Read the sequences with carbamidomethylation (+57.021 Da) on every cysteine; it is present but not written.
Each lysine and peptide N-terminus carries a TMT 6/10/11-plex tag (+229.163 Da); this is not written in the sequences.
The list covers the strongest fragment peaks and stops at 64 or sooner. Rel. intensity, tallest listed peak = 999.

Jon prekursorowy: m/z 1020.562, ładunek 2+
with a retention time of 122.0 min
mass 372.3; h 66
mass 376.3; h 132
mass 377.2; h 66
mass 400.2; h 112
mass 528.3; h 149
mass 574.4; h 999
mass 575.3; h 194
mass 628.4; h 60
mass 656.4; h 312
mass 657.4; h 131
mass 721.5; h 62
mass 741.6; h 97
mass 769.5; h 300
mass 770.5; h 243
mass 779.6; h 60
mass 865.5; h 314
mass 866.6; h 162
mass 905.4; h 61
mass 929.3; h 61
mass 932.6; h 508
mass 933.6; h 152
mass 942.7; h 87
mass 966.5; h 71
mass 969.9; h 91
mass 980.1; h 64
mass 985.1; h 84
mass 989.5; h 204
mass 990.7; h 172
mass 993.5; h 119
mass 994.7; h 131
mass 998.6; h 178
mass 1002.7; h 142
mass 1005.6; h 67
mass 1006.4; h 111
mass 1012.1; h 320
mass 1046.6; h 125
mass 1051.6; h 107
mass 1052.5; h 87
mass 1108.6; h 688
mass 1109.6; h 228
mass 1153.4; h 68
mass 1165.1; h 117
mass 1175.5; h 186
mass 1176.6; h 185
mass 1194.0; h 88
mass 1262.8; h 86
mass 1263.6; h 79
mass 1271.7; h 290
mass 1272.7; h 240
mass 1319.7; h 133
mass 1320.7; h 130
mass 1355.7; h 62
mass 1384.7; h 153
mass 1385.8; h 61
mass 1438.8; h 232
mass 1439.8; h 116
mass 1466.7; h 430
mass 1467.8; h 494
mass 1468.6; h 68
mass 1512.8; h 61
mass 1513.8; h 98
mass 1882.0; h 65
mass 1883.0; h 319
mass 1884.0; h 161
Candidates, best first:
1) GIQQLYGGESGFPTK [very strong, 99%]
Theoretical neutral mass: 2039.1093 Da
Matched intensity: 67%
Cleavages seen: 12 of 14
From protein: Matrix metalloproteinase-14 (MMP14, P50281)
Species: Homo sapiens
Observed mass: 2039.109 Da
Order not fixed by the main ion series: G1-I2, P13-T14
Marked peaks: a2 = 372.3; y1 = 376.3; b2 = 400.2; b3 = 528.3; y3 = 574.4; y3+i = 575.3; a4 = 628.4; b4 = 656.4; b4+i = 657.4; y4 = 721.5; b5 = 769.5; y6 = 865.5; y6+i = 866.6; b6 = 932.6; b6+i = 933.6; b7 = 989.5; y7 = 994.7; b8 = 1046.6; y8 = 1051.6; y8+i = 1052.5; y9 = 1108.6; y9+i = 1109.6; b9 = 1175.5; b10 = 1262.8; b10+i = 1263.6; y10 = 1271.7; y10+i = 1272.7; b11 = 1319.7; b11+i = 1320.7; y11 = 1384.7; y11+i = 1385.8; b12 = 1466.7; b12+i = 1467.8; y12 = 1512.8

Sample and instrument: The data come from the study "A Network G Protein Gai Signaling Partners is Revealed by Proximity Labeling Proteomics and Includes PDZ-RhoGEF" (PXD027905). Sample: Homo sapiens. Enzyme used for proteolysis: trypsin. The instrument was Orbitrap Fusion, and the fragmentation method was CID. The fragment scans are low resolution (about ±0.5 m/z).